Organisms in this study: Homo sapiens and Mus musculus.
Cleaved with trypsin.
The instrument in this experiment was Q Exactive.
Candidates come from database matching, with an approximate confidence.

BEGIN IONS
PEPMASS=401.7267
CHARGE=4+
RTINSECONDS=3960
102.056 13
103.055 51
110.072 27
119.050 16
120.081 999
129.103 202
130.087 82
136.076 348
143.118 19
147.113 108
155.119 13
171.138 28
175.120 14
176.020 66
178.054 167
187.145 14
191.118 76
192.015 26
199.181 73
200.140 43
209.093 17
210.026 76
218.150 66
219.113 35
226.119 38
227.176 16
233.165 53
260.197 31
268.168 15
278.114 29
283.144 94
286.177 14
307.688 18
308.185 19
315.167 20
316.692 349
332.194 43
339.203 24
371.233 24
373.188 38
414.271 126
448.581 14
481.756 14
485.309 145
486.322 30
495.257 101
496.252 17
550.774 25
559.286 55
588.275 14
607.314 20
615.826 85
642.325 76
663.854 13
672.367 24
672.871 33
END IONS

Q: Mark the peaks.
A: 147.11 (y1), 218.15 (y2), 332.19 (y3), 283.14 (y7+++), 559.29 (y9++), 373.19 (y9+++), 615.83 (y10++), 672.37 (y11++), 448.58 (y11+++), 129.10 (y1-H2O), 130.09 (y1-NH3), 200.14 (y2-H2O), 315.17 (y3-NH3), 550.77 (y9-NH3++), 607.31 (y10-NH3++), 663.85 (y11-NH3++), 233.17 (a2), 199.18 (internal-LL-CO), 227.18 (internal-LL), 102.06 (imm E), 120.08 (imm F), 672.87 (y11++ isotope)

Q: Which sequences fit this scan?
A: FLLINRKEEENAK [99%]

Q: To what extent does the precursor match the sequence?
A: The calculated m/z is 401.7255, so the error is +2.9 ppm.